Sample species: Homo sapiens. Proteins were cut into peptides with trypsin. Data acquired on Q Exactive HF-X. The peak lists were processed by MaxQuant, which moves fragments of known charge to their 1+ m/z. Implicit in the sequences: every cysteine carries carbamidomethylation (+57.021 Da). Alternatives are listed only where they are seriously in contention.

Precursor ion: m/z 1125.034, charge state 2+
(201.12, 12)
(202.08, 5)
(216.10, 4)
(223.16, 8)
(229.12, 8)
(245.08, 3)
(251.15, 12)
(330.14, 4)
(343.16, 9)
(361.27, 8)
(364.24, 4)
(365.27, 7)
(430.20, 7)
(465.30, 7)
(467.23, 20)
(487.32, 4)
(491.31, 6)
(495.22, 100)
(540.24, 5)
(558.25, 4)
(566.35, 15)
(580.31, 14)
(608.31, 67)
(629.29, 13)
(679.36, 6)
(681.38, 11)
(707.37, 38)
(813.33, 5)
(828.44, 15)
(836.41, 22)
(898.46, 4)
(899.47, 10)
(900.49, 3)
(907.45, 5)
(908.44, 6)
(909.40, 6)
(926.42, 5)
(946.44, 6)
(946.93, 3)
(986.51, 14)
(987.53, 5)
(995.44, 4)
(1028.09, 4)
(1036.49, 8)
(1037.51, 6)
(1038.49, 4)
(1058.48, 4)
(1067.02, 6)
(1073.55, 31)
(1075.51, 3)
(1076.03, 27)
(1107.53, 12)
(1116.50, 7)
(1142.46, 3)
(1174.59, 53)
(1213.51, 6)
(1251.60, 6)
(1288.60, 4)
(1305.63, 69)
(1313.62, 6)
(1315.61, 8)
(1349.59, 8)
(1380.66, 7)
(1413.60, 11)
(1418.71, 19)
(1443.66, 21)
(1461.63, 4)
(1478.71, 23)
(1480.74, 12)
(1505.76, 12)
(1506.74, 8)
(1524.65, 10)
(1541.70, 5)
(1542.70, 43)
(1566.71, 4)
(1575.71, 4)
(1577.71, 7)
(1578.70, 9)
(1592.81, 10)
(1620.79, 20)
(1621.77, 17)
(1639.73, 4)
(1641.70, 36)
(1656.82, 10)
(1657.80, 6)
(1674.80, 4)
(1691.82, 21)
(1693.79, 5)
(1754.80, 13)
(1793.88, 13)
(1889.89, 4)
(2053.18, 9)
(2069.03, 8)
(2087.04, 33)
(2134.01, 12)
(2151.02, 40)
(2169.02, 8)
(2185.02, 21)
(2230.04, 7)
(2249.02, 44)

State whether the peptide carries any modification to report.
Yes. The peptide carries the following: a SILAC label on K21.

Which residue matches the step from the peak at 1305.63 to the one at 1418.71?
The match is leucine or isoleucine (L/I): gap 113.08, residue mass 113.08.

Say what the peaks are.
201.12  a2
229.12  b2
330.14  internal NSQ
343.16  b3
430.20  b4
465.30  y4
540.24  b5-H2O
558.25  b5
566.35  y5
629.29  b6
681.38  y6
813.33  b8-H2O
828.44  y7
899.47  y8
926.42  b9-H2O
986.51  y9
1073.55  y10
1116.50  parent-NH3++
1174.59  y11
1288.60  y12-NH3
1305.63  y12
1418.71  y13
1505.76  y14
1620.79  y15
1674.80  y16-NH3
1691.82  y16
1889.89  y18-NH3
2134.01  y20

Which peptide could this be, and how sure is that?
DLNSQADSLMTSSAFDTSQVK(+4) - 90%

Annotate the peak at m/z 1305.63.
For m/z 1305.63, the assignment is y12: the last 12 residues (MTSSAFDTSQVK), charge 1+.

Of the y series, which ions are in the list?
y4, y5, y6, y7, y8, y9, y10, y11, y12, y13, y14, y15, y16 and y20.